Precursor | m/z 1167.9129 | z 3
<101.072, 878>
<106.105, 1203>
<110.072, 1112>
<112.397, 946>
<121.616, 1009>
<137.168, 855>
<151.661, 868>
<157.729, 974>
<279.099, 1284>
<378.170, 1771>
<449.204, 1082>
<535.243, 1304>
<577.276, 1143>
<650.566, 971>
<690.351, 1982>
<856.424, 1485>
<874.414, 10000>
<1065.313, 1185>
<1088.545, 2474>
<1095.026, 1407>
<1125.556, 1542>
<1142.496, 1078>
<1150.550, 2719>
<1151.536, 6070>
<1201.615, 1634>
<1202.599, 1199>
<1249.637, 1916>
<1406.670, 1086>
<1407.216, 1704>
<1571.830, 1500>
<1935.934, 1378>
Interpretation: YDVAQLPSNHPIEDDHVEQIITIPIESEDGK
Probability correct: 0.90
Runners-up: none found
Formula: C153H237N39O55
Mass error: +6.3 ppm
Cleavages seen: 9 of 30
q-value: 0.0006
Protein's organism: Saccharomyces cerevisiae
Precursor neutral mass: 3500.717 Da
Stretches of unproven order: Y1-D2, Q5-L6, P7-S8, N9-V17, E18-I20, T22-E26, S27-K31
Fragment annotation:
101.072  immonium Q
110.072  immonium H
279.099  b2
378.170  b3
449.204  b4
535.243  y5
690.351  b6
856.424  b8-H2O
874.414  b8
1088.545  y10
1201.615  y11
1406.670  y25^2+
1571.830  y14

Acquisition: The sample comes from Saccharomyces cerevisiae. The sample: material: mitochondria; genotype: wild type; method: Orbitrap Exploris 480, DDA positive mode. The peptides come from proteins digested with trypsin. The peptide ions were fragmented by HCD.